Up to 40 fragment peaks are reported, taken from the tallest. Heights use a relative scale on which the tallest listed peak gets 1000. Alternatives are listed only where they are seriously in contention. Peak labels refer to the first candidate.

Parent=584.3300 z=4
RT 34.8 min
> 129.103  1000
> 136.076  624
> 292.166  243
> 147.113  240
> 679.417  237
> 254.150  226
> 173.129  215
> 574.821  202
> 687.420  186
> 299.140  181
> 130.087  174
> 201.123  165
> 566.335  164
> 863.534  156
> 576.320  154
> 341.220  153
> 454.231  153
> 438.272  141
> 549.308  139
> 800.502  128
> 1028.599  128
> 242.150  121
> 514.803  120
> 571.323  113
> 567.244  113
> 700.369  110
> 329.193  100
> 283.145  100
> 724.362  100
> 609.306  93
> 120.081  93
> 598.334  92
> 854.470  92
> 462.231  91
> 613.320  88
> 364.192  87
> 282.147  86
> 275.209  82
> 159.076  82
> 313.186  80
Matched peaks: 147.113 y1, 275.209 y2, 438.272 y3, 566.335 y4, 679.417 y5, 863.534 y7, 129.103 y1-H2O, 130.087 y1-NH3, 549.308 y4-NH3, 282.147 b3-H2O, 313.186 int(QAL), 120.081 imm F, 136.076 imm Y
Plausible peptides: {"(ac)-GTVYFKEGKYKQALLQYKK": "probable"}
PTMs: acetylation on the N-terminus
Calculated monoisotopic mass: 2333.2784 Da
Mass error: +5.4 ppm
Neutral mass: 2333.291 Da
Order taken from the database: G1-Q12, A13-L14

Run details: The material is from Homo sapiens. The digesting enzyme was trypsin. Fragmentation type: HCD.